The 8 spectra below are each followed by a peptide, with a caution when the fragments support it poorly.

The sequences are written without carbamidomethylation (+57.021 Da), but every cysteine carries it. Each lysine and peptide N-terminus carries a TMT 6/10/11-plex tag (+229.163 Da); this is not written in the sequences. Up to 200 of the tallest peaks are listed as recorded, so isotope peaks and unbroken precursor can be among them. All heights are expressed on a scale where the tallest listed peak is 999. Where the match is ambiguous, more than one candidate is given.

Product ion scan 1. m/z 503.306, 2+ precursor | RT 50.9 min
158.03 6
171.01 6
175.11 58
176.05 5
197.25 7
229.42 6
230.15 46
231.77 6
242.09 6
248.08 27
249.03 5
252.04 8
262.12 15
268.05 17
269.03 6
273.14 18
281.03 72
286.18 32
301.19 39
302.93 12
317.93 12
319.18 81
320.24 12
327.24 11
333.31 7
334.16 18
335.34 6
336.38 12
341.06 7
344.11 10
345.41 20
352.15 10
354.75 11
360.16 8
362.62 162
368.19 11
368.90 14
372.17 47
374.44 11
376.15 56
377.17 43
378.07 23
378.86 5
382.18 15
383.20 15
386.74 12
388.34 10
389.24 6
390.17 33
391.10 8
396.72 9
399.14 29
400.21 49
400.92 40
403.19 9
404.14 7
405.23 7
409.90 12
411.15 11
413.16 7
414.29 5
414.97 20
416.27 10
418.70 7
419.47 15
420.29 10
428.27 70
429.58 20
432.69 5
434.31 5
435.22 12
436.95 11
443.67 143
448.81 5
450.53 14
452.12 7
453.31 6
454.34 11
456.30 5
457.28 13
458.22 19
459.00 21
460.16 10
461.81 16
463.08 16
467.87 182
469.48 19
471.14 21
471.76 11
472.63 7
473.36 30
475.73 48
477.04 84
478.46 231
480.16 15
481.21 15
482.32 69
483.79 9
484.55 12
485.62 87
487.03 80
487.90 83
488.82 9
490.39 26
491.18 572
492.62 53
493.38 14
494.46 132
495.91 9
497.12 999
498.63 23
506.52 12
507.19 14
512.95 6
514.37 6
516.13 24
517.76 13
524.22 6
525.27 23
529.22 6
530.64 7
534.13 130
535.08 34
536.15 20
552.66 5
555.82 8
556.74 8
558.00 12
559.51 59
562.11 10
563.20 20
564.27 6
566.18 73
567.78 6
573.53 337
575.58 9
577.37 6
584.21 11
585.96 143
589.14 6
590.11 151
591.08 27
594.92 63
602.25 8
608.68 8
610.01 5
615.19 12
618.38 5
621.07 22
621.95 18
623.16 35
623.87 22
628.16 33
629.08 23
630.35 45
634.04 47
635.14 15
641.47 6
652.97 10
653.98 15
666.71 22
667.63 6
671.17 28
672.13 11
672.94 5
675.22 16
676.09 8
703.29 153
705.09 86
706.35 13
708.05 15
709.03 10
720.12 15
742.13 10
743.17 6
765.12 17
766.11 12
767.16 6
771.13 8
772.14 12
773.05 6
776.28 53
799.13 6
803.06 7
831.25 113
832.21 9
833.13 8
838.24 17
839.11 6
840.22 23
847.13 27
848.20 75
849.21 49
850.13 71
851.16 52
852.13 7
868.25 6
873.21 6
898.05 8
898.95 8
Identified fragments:
175.11	y1
705.09	y6
301.19	b1
372.17	b2
590.11	b4
703.29	b5
831.25	b6
591.08	b4 iso1
832.21	b6 iso1
Best candidate: AAAFIQR 0.70

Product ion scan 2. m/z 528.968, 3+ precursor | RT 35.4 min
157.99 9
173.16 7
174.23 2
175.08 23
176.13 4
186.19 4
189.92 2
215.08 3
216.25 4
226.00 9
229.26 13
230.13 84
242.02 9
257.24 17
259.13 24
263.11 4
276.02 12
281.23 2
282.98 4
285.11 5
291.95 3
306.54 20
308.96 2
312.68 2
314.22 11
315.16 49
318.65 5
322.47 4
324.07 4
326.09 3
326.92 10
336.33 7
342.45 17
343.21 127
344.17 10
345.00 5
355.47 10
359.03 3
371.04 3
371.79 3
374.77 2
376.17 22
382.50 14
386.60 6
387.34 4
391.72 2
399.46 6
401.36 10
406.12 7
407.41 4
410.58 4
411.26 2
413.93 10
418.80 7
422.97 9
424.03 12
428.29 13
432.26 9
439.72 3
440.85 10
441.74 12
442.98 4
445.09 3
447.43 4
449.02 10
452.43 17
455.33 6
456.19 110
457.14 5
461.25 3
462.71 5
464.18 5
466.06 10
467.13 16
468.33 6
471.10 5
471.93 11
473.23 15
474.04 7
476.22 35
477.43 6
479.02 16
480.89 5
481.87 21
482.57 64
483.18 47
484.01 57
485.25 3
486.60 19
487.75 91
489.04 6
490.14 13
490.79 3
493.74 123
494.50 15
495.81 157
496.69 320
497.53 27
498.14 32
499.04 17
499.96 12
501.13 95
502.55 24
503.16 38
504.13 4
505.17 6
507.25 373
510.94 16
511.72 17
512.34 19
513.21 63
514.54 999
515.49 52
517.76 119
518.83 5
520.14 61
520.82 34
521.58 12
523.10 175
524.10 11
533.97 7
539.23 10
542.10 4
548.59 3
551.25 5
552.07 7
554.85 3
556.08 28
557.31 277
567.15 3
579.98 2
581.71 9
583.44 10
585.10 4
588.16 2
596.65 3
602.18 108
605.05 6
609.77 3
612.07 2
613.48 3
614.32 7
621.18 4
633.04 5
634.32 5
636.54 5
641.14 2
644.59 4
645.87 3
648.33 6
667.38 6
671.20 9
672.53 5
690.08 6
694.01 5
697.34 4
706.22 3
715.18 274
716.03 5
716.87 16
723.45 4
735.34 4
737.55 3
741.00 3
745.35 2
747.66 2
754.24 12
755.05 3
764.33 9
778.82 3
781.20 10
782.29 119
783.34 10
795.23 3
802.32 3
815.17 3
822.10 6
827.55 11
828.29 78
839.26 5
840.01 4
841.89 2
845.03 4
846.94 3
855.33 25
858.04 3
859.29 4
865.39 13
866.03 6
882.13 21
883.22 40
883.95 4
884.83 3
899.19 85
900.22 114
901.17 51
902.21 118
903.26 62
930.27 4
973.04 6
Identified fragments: none
Best candidate: not identified

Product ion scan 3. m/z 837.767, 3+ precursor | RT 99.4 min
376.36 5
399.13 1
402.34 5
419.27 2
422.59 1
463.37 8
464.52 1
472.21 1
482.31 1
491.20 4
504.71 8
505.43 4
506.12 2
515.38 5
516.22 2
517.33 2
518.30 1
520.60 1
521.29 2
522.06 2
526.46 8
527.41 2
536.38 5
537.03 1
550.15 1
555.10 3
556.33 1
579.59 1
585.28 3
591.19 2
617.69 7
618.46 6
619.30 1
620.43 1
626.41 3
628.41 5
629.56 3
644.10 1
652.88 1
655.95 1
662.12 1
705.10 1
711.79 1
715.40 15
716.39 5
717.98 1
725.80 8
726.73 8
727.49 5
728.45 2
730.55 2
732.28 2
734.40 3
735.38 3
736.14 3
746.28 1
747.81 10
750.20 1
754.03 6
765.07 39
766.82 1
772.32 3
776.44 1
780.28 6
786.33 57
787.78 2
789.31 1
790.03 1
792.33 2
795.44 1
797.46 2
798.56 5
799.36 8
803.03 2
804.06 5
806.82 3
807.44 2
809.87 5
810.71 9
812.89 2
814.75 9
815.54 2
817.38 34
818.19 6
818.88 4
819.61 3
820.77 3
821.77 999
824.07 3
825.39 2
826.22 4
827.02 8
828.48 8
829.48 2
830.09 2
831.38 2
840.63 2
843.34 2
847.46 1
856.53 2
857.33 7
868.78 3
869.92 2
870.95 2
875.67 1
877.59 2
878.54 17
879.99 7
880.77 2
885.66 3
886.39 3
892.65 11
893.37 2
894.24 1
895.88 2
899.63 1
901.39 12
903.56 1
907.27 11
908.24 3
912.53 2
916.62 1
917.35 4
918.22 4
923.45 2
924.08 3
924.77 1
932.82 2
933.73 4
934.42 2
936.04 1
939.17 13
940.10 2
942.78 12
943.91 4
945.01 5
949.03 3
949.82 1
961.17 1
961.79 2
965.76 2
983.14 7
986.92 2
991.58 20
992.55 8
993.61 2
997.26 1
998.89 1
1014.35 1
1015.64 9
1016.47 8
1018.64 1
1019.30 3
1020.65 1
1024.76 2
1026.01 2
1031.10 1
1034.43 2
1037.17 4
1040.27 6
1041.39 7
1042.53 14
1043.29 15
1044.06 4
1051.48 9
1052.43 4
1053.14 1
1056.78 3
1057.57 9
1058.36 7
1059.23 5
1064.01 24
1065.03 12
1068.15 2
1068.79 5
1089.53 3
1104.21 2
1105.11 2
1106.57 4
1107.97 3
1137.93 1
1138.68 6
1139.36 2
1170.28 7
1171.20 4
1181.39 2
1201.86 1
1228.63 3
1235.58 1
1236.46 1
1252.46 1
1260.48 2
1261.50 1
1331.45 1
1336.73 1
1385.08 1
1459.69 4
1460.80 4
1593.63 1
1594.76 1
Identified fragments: none
Best candidate: unknown

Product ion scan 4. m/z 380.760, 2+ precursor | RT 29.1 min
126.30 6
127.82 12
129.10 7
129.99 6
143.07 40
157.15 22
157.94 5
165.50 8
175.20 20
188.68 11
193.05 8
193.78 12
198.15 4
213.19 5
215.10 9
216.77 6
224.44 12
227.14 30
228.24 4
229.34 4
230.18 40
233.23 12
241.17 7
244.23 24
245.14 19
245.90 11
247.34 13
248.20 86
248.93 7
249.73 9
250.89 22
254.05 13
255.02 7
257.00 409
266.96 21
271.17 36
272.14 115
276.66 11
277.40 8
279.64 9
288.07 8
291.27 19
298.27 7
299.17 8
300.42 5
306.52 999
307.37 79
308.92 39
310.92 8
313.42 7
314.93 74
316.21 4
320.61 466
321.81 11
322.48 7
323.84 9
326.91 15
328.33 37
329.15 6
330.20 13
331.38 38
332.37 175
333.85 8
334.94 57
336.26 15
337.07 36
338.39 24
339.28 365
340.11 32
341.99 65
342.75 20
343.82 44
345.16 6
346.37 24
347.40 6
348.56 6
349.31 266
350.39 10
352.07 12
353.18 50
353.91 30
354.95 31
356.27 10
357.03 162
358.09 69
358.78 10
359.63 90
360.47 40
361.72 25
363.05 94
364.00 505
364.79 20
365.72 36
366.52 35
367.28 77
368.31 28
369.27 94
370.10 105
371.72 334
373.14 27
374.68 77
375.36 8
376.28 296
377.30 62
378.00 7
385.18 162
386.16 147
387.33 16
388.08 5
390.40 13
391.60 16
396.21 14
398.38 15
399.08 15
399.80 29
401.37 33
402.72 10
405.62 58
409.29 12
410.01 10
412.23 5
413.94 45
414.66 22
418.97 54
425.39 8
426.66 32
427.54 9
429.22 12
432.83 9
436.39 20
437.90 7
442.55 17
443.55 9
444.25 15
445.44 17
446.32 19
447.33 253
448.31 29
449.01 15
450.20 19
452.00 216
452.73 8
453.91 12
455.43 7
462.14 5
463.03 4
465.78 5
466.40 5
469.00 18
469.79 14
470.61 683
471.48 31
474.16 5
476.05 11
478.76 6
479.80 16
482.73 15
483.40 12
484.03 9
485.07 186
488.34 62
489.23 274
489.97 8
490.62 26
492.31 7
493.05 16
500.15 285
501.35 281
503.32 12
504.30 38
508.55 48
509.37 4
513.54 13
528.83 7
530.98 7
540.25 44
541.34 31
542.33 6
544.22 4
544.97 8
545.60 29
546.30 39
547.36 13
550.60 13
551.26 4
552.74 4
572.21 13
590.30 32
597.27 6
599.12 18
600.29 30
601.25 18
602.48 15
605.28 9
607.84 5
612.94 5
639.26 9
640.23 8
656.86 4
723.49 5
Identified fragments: none
Best candidate: no reliable match

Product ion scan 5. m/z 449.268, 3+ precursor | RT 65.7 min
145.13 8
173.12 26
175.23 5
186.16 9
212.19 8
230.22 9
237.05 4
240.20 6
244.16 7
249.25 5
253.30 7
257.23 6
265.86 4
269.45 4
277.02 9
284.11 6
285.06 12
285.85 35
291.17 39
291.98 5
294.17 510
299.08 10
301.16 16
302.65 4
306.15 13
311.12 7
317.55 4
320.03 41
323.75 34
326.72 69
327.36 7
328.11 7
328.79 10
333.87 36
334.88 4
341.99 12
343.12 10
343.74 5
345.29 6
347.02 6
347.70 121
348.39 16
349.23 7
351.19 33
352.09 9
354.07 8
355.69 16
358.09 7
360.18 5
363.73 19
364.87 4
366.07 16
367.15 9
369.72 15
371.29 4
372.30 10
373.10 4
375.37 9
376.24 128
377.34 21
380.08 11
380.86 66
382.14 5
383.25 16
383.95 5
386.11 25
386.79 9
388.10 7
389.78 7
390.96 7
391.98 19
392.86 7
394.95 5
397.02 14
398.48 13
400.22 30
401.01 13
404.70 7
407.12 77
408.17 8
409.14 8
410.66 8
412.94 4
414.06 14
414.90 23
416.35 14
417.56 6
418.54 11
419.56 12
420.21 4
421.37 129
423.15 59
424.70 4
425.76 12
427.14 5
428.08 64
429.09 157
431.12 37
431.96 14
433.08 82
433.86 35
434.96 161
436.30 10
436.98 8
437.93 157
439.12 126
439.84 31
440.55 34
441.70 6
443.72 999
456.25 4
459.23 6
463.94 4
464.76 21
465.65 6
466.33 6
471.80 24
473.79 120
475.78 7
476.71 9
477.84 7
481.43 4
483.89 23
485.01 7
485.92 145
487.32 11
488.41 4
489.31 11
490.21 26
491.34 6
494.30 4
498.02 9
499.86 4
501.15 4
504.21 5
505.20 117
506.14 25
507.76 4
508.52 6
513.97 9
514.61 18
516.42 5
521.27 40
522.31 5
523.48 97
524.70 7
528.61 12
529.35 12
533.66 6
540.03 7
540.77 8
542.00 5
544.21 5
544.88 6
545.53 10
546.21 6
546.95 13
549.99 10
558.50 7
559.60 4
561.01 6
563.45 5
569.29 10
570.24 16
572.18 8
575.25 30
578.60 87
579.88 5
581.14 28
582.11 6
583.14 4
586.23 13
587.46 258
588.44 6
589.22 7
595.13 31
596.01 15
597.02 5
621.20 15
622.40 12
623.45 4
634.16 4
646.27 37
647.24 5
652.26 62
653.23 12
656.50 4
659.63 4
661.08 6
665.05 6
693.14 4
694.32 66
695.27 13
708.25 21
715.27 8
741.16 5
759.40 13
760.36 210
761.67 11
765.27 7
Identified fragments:
376.24	y1
505.20	y2
652.26	y3
490.21	y6^2
581.14	b3
694.32	b4
347.70	b4^2
421.37	b5^2
485.92	b6^2
377.34	y1 iso1
506.14	y2 iso1
582.11	b3 iso1
653.23	y3 iso1
695.27	b4 iso1
Best candidate: HVDIFEK 0.80

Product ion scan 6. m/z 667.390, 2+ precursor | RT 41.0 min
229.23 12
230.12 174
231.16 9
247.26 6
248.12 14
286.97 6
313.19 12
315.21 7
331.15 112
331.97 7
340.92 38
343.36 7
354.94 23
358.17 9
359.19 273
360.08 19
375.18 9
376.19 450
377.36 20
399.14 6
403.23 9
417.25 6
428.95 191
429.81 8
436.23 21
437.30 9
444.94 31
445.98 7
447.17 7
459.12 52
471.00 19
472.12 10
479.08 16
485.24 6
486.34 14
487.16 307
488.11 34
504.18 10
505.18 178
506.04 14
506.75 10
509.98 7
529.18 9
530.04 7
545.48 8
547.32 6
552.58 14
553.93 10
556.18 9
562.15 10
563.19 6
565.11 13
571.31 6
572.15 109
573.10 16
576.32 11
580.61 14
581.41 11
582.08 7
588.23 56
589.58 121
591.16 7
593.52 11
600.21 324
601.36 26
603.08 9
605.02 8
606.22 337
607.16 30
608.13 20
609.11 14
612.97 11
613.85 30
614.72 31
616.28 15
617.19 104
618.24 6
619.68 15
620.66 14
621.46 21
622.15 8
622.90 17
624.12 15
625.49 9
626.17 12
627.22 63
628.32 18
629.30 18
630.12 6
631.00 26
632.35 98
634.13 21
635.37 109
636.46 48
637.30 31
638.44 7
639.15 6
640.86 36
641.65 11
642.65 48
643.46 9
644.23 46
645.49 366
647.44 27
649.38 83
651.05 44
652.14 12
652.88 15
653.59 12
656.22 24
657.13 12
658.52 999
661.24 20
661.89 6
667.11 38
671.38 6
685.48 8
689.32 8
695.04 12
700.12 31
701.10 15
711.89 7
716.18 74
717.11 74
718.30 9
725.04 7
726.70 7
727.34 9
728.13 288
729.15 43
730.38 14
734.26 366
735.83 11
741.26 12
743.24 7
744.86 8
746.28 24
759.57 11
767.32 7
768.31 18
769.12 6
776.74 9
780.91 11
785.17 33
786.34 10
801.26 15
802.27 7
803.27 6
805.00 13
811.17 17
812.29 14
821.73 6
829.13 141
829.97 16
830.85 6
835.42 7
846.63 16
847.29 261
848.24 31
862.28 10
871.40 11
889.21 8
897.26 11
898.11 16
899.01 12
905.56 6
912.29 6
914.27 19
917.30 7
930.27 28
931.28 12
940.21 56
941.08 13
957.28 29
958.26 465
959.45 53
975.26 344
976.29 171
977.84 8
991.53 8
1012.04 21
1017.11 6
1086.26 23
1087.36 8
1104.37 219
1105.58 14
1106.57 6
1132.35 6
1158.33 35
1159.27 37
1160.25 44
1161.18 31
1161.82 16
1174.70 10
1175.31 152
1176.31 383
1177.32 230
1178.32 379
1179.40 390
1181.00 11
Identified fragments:
376.19	y1
505.18	y2
606.22	y3
734.26	y4
847.29	y5
975.26	y6
487.16	b2
600.21	b3
728.13	b4
829.13	b5
958.26	b6
588.23	y3-H2O
716.18	y4-H2O
940.21	b6-H2O
331.15	a1
459.12	a2
572.15	a3
359.19	b1 or y1-NH3
658.52	p-H2O^2
377.36	y1 iso1
506.04	y2 iso1
601.36	b3 iso1
607.16	y3 iso1
729.15	b4 iso1
829.97	b5 iso1
848.24	y5 iso1
941.08	b6-H2O iso1
959.45	b6 iso1
976.29	y6 iso1
Best candidate: EQLQTEK 0.85

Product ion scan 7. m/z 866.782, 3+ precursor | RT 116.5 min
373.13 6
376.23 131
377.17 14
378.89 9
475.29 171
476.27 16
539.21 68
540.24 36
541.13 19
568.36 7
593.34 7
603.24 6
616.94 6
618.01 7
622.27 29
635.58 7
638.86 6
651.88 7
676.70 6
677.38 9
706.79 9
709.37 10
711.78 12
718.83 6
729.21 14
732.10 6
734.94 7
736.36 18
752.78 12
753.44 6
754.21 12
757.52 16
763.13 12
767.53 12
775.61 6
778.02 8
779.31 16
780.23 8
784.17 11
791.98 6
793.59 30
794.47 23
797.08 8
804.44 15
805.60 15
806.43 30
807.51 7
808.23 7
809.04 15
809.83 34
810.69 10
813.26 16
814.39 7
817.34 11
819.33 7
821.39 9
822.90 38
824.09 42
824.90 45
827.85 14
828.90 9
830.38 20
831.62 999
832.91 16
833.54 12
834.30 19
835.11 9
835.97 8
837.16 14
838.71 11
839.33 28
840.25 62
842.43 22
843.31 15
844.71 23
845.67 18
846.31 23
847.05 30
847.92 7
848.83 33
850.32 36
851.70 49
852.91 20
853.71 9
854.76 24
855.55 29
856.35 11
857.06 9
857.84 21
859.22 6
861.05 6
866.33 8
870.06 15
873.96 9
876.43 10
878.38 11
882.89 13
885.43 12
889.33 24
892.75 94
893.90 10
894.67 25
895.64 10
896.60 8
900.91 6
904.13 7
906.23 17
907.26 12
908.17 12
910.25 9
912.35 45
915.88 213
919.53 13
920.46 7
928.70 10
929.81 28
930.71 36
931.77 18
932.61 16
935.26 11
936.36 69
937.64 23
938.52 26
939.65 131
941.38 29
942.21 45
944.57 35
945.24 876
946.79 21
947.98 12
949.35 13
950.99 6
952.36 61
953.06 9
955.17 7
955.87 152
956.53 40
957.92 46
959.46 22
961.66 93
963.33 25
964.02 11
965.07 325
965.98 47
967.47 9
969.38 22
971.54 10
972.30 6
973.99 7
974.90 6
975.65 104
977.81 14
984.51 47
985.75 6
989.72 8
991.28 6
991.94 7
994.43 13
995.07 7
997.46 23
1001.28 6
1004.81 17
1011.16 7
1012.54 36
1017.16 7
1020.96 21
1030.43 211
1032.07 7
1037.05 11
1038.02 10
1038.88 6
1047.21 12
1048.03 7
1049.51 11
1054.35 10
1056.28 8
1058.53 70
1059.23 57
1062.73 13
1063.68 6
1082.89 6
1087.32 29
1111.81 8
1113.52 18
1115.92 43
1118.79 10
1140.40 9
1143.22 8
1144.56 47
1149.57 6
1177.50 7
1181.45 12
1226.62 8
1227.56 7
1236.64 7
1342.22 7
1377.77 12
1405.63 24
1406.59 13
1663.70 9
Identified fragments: none
Best candidate: unassigned

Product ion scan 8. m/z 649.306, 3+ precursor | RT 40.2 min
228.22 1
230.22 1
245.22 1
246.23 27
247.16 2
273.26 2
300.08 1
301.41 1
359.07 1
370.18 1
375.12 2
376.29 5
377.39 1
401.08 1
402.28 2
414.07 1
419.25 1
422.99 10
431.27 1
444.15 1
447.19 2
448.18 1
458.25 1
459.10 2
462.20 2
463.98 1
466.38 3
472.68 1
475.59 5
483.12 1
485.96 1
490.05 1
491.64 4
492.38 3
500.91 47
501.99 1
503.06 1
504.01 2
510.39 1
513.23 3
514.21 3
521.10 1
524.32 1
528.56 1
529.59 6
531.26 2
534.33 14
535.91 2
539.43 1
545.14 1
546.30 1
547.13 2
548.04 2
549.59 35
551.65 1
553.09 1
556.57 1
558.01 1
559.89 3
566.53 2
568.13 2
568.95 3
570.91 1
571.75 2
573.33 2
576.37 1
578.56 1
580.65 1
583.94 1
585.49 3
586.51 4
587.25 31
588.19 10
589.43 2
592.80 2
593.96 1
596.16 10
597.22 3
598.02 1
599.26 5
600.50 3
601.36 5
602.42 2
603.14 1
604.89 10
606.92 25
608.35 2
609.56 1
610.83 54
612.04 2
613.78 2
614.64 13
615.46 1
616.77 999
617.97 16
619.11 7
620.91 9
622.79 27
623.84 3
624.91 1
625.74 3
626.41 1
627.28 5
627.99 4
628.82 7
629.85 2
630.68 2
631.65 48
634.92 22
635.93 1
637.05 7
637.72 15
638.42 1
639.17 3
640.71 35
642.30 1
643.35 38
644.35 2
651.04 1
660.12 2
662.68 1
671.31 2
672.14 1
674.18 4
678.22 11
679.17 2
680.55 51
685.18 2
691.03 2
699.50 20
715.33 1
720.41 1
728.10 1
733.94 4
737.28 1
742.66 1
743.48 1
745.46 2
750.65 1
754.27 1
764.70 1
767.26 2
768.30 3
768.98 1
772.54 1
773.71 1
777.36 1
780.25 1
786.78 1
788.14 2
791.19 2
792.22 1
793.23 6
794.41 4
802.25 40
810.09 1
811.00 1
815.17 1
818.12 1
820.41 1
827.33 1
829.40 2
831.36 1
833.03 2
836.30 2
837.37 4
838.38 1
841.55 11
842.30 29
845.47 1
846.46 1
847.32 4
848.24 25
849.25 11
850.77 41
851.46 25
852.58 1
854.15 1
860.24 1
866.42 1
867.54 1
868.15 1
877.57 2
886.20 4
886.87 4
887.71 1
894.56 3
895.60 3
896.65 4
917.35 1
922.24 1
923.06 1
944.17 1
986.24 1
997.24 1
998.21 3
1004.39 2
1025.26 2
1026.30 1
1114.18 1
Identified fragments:
246.23	y2
848.24	y8
680.55	y12^2
587.25	b3
634.92	b9^2
850.77	b13^2
631.65	y12-H3PO4^2
500.91	b7-H3PO4^2
802.25	b13-H3PO4^2
616.77	p-H3PO4^3
643.35	p-H2O^3
588.19	b3 iso1
849.25	y8 iso1
Best candidate: EVETRSS[Phospho]GLESSEAR 0.20; else EVETRS[Phospho]SGLESSEAR 0.10; else EVET[Phospho]RSSGLESSEAR 0.05
Too few site-determining ions to place the modification firmly.

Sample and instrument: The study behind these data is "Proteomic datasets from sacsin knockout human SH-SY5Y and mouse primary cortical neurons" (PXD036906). The specimen is from Mus musculus. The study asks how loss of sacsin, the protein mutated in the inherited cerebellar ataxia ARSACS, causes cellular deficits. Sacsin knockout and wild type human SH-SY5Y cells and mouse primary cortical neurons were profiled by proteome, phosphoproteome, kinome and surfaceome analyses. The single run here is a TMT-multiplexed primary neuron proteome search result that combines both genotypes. Proteolytic enzyme: trypsin. Fragmentation technique: CID. Low-resolution MS/MS; allow 0.5 m/z on fragment masses.